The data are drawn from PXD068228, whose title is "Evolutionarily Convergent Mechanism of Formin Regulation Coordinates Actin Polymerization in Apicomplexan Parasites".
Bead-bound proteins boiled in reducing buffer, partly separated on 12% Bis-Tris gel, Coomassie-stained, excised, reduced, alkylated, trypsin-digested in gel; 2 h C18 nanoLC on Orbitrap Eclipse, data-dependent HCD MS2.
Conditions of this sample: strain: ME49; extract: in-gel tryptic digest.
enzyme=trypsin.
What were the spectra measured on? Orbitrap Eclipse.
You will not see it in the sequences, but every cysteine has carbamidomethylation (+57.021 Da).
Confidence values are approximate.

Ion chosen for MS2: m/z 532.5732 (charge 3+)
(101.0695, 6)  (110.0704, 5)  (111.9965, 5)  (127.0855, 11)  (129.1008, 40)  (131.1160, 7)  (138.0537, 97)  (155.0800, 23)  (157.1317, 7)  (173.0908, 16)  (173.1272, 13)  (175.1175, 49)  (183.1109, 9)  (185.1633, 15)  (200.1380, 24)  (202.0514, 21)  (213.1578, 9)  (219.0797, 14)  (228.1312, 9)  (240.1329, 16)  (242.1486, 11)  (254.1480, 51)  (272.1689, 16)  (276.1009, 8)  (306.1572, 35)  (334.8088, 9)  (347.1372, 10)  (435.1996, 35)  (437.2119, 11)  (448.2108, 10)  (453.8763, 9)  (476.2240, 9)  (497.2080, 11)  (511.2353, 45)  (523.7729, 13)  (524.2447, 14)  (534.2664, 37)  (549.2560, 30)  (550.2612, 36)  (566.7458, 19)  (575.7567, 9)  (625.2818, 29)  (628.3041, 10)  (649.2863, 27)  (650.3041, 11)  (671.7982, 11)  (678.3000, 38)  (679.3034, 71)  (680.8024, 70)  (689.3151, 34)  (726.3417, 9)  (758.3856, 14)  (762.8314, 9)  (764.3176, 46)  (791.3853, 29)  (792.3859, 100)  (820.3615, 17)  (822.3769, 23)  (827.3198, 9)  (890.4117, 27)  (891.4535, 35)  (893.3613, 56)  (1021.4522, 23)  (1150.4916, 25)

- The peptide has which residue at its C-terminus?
  Residue: arginine (R).

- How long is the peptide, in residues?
  Peptide length = 13 residues.

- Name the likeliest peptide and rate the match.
  AM[Oxidation]QVEKEDDVEMR (prob. 99%)

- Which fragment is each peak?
  680.8024 [y11-NH3++] | 893.3613 [y7] | 175.1175 [y1] | 764.3176 [y6] | 511.2353 [y8++] | 534.2664 [y4] | 306.1572 [y2] | 435.1996 [y3] | 689.3151 [y11++] | 625.2818 [y10++] | 649.2863 [y5] | 1150.4916 [y9] | 155.0800 [b2-CH4SO] | 1021.4522 [y8] | 566.7458 [y9-H2O++] | 219.0797 [b2] | 347.1372 [b3] | 762.8314 [y12++] | 575.7567 [y9++] | 101.0695 [imm(Q)]